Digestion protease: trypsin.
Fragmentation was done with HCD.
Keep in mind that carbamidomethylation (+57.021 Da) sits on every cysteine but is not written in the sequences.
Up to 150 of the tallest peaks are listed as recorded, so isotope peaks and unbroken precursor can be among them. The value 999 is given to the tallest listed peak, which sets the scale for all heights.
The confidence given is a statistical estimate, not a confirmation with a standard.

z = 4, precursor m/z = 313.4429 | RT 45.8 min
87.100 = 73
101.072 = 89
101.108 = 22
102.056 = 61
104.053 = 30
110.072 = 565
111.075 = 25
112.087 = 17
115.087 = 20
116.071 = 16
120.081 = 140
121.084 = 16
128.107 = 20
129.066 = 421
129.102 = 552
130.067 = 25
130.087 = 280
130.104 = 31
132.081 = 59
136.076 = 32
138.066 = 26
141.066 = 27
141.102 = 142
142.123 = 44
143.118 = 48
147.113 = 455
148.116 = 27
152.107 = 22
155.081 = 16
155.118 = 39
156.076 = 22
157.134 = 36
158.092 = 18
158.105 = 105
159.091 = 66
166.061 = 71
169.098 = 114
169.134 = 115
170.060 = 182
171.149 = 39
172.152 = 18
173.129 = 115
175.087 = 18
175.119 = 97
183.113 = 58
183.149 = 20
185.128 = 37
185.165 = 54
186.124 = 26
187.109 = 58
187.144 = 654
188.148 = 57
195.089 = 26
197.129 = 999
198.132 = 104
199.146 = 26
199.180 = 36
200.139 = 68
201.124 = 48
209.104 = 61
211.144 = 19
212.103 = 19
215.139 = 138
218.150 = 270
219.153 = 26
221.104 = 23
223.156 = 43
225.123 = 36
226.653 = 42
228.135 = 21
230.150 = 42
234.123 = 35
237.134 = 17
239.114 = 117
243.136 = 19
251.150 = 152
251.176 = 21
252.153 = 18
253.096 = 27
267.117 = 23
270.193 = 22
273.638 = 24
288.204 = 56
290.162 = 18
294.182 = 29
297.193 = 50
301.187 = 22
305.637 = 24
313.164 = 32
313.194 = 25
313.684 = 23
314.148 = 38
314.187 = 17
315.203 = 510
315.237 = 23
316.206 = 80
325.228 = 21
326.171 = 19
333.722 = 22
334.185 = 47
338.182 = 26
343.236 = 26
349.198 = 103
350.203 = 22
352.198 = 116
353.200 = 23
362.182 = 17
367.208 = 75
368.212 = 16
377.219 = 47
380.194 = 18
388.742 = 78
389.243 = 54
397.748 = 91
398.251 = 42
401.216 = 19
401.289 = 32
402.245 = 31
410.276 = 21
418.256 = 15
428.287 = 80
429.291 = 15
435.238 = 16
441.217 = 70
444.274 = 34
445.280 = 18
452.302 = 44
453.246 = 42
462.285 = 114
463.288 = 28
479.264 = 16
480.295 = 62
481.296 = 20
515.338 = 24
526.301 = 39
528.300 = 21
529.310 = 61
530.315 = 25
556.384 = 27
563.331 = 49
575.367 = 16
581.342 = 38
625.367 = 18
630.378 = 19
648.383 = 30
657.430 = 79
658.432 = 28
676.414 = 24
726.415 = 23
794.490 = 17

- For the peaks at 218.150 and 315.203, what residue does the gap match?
  The gap amounts to 97.053; the matching residue is proline (P) at residue mass 97.053.

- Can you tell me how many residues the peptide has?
  It has 11 residues.

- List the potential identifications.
  EITIHTKLPAK
Confidence in the match: 99%

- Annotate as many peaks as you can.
  147.113 y1, 218.150 y2, 315.203 y3, 158.105 y3 2+, 428.287 y4, 556.384 y5, 657.430 y6, 794.490 y7, 397.748 y7 2+, 243.136 b2, 129.102 y1-H2O, 130.087 y1-NH3, 200.139 y2-H2O, 201.124 y2-NH3, 297.193 y3-H2O, 410.276 y4-H2O, 388.742 y7-H2O 2+, 225.123 b2-H2O, 326.171 b3-H2O, 102.056 a1, 215.139 a2, 334.185 TIH-H2O internal, 343.236 TKL internal, 349.198 HTK-H2O internal, 352.198 TIH internal, 367.208 HTK internal, 453.246 TIHT internal, 480.295 IHTK internal, 101.108 immonium K, 110.072 immonium H, 111.075 immonium H iso1, 130.104 y1-H2O iso1, 148.116 y1 iso1, 219.153 y2 iso1, 316.206 y3 iso1, 350.203 HTK-H2O internal iso1, 353.200 TIH internal iso1, 368.212 HTK internal iso1, 389.243 y7-H2O 2+ iso1, 398.251 y7 2+ iso1, 429.291 y4 iso1, 481.296 IHTK internal iso1, 658.432 y6 iso1

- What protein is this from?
  Podocalyxin (PODXL, O00592), residues 412 to 422.

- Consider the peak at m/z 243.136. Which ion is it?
  m/z 243.136 is identified as b2, representing the first 2 residues (EI), charge 1+.

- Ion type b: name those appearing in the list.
  b2.

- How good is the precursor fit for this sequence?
  The error is +2.5 ppm, given a calculated m/z of 313.4421.